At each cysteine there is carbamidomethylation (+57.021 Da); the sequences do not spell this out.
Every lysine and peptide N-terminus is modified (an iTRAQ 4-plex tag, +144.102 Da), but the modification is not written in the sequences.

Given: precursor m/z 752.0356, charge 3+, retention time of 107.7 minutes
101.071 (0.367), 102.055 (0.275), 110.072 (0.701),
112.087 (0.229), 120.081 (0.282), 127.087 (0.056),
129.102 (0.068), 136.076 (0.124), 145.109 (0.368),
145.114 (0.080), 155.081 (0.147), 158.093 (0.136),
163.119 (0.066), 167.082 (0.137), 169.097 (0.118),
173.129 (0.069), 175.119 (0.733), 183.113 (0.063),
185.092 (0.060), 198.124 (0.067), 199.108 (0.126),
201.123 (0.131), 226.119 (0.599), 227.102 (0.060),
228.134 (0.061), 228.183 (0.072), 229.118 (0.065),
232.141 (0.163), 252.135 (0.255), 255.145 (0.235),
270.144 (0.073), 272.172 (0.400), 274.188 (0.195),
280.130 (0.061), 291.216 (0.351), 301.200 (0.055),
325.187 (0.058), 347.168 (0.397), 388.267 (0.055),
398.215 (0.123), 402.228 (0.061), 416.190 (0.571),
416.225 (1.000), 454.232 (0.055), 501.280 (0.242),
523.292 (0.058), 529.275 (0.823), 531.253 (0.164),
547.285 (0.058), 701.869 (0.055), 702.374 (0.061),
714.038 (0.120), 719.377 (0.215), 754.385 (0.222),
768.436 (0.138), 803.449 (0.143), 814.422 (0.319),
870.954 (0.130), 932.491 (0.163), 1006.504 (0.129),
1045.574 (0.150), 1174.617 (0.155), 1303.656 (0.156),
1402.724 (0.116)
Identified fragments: 101.071 -> immonium Q, 102.055 -> immonium E, 112.087 -> immonium R-NH3, 145.109 -> cleaved tag, 158.093 -> y1-NH3, 167.082 -> SP-H2O internal, 175.119 -> y1, 185.092 -> SP internal, 198.124 -> PQ-CO internal, 201.123 -> VE-CO internal, 226.119 -> PQ internal, 228.134 -> QV internal, 229.118 -> VE internal, 232.141 -> b1, 255.145 -> y2-NH3, 272.172 -> y2, 325.187 -> PQV internal, 347.168 -> b2, 398.215 -> y4-H2O, 402.228 -> y6++, 416.190 -> b3-H3PO4, 416.225 -> y4, 454.232 -> PQVE internal, 523.292 -> y8++, 529.275 -> b4-H3PO4, 531.253 -> y5, 701.869 -> y11++, 702.374 -> y11++ M+1, 719.377 -> precursor-H3PO4+++, 754.385 -> b6-H3PO4, 803.449 -> y6, 814.422 -> y13++, 932.491 -> y7, 1045.574 -> y8, 1174.617 -> y9, 1303.656 -> y10, 1402.724 -> y11
Proposed peptides:
- SDS(ph)LPQVEELEKDGSPR: confident, 99%
PTMs: phosphorylation on S3; Molecular formula: C86[13C]6H153N24[15N]2O37P; Calculated monoisotopic mass: 2253.0770 Da; Share of listed intensity explained: 70%; Cleavages seen: 13 of 16; Stretches of unproven order: S3-L4, P5-Q6, G14-S15

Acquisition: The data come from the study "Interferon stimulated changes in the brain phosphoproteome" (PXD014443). Sample origin: Mus musculus. The proteins underwent trypsin digestion. The data come from Q Exactive.